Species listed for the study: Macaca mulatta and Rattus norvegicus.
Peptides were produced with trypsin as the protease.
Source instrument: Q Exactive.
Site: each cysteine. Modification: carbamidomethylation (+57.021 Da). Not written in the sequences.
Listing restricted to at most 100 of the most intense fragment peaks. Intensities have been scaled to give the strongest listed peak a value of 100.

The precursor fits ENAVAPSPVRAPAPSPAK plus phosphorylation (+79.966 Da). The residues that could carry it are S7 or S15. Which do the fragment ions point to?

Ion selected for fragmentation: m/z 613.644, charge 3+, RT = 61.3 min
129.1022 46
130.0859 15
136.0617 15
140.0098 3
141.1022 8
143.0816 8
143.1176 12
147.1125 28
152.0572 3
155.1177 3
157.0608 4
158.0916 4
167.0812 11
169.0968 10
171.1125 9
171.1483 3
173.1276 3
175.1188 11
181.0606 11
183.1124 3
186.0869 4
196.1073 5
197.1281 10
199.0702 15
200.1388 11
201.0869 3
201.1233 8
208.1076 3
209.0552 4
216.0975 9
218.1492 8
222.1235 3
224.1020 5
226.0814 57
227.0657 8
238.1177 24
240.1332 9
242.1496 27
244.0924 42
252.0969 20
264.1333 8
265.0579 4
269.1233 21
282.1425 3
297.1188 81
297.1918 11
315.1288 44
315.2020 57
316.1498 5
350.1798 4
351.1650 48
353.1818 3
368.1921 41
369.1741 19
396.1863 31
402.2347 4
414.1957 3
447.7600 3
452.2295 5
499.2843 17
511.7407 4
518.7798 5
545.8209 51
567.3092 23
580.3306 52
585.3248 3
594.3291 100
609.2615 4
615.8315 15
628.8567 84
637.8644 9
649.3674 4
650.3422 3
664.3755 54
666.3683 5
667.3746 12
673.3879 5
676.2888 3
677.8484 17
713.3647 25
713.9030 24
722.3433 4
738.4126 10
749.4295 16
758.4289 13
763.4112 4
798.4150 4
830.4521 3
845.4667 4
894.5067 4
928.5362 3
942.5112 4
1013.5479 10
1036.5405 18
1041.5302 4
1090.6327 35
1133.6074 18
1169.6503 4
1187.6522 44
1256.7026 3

So it is S7: ENAVAPS[Phospho]PVRAPAPSPAK. A fit to y5 at 499.2843, y11(2+) at 545.8209 and y11 at 1090.6327 is obtained with S7 and not with S15.

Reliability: 99%
Peaks accounted for: y1-18 129.1022 | y1-17 130.0859 | int. AP-28 141.1022 | int. AV-28 143.1176 | y1 147.1125 | int. NA-28 158.0916 | int. AP 169.0968 | int. AV 171.1125 | int. NA 186.0869 | int. PV 197.1281 | y2-18 200.1388 | y2-17 201.1233 | a2 216.0975 | y2 218.1492 | b2-18 226.0814 | b2-17 227.0657 | int. APA 240.1332 | int. AVA 242.1496 | b2 244.0924 | int. PSP-18 264.1333 | int. PS[Phospho] 265.0579 | int. PSP 282.1425 | b3-18 297.1188 | y3-18 297.1918 | b3 315.1288 | y3 315.2020 | int. PAPS 353.1818 | b4-18 396.1863 | y4 402.2347 | b4 414.1957 | y9(2+) 447.7600 | y5 499.2843 | y11(2+) 545.8209 | y12-98(2+) 580.3306 | y13-98(2+) 628.8567 | y7-18 649.3674 | y7-17 650.3422 | y14-98(2+) 664.3755 | y7 667.3746 | y13(2+) 677.8484 | y14(2+) 713.3647 | y15-98(2+) 713.9030 | y8 738.4126 | y16-98(2+) 749.4295 | y16(2+) 798.4150 | y9 894.5067 | y11 1090.6327 | y13-98 1256.7026